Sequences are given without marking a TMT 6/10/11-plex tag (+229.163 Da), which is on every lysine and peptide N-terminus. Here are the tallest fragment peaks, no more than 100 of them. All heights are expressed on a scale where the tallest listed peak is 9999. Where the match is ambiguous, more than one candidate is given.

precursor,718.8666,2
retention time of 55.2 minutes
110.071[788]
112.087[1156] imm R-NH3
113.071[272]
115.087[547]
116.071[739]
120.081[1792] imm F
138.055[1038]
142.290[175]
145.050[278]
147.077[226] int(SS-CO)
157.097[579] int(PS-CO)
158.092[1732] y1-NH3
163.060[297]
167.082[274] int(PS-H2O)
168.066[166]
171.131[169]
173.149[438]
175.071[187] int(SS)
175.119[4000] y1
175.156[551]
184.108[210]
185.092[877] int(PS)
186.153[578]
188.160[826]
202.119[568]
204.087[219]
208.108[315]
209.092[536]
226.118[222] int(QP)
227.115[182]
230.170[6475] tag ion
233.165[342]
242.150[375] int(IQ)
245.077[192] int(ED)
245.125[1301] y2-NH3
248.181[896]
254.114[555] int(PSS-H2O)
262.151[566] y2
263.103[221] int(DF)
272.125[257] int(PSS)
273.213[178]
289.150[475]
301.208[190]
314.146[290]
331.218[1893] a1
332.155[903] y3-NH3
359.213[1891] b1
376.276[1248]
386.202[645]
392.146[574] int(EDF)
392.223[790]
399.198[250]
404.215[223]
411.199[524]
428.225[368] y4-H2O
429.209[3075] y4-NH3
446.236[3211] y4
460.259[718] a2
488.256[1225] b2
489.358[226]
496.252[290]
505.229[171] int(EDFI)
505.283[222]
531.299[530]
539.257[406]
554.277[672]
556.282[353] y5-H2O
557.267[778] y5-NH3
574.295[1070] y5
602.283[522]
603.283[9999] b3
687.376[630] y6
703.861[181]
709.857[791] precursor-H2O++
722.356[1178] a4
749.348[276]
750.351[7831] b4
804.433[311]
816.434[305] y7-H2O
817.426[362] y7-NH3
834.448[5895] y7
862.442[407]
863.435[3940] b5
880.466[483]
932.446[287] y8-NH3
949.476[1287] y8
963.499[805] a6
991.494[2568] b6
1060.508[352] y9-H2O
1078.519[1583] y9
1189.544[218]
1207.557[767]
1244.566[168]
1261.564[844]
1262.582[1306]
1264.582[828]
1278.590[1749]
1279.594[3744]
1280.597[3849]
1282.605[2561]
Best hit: EEDFIQPSSR
Match confidence: 99%
Modified residues: only the fixed ones; Formula: C59[13C]4H98N15[15N]O22; Calculated mass: 1435.7146 Da; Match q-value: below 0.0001; Source protein: Protein-tyrosine kinase 2-beta (PTK2B, Q14289); Observed mass: 1435.719 Da; Residues whose order the peaks leave open: P7-S8

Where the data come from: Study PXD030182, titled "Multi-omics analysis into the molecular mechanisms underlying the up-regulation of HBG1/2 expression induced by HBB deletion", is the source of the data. Origin (species): Homo sapiens. FASP trypsin digestion, 6-plex TMT labelling, HPLC peptide fractionation, TiO2 phosphopeptide enrichment; nano-LC (EASY-nLC 1000) C18 gradient with formic acid/acetonitrile, Orbitrap Exploris 480, DDA top-15 HCD. Sample details: strain: HUDEP2; material: cells; mixed conditions: wild type and HBB knockout. The digest was prepared with trypsin. Frag. method: HCD.